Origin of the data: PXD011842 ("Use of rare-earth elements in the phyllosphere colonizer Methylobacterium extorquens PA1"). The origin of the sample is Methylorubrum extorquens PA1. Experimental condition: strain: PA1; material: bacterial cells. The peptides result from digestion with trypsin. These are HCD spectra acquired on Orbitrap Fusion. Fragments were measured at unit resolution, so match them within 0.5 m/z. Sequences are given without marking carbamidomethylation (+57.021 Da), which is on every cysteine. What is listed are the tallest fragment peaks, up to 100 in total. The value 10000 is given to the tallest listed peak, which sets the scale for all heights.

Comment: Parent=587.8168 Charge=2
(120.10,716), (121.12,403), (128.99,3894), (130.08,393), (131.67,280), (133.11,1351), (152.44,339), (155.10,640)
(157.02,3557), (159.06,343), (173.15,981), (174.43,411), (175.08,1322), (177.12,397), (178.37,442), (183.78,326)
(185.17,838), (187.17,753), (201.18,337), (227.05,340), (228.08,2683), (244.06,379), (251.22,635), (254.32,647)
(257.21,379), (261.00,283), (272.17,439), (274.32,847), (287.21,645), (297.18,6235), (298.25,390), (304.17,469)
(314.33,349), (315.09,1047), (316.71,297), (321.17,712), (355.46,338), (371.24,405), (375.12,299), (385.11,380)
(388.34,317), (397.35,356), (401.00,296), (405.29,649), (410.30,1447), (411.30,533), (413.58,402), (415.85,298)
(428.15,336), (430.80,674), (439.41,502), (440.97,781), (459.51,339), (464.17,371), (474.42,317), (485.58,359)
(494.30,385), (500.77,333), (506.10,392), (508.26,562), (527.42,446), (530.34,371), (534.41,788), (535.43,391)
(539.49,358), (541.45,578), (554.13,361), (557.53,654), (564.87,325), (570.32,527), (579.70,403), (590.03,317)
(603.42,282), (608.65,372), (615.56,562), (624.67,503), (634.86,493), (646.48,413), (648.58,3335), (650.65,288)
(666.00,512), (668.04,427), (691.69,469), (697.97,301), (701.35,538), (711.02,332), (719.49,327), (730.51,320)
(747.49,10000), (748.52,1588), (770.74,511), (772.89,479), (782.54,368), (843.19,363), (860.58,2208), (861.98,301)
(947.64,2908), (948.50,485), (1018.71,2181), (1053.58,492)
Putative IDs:
#1 (+43.01)-IASIVNEMVR (confidence 0.85)
#2 other (confidence 0.15)
PTMs: carbamylation on the N-terminus
Calculated mass: 1173.6176 Da
Intensity explained: 58%
Source protein: Hopanoid biosynthesis associated radical SAM protein HpnJ (hpnJ, A0A1S1P5S0)
Residues the ladder does not order: none
Peak assignments: a1 at 128.99, b1 at 157.02, y1 at 175.08, b2 at 228.08, y2 at 274.32, a3 at 287.21, b3-H2O at 297.18, b3 at 315.09, y3-NH3 at 388.34, y3 at 405.29, b4-H2O at 410.30, b4-H2O isotope at 411.30, b5 at 527.42, y4 at 534.41, y5 at 648.58, y6-NH3 at 730.51, y6 at 747.49, y6 isotope at 748.52, y7 at 860.58, y8 at 947.64, y8 isotope at 948.50, y9 at 1018.71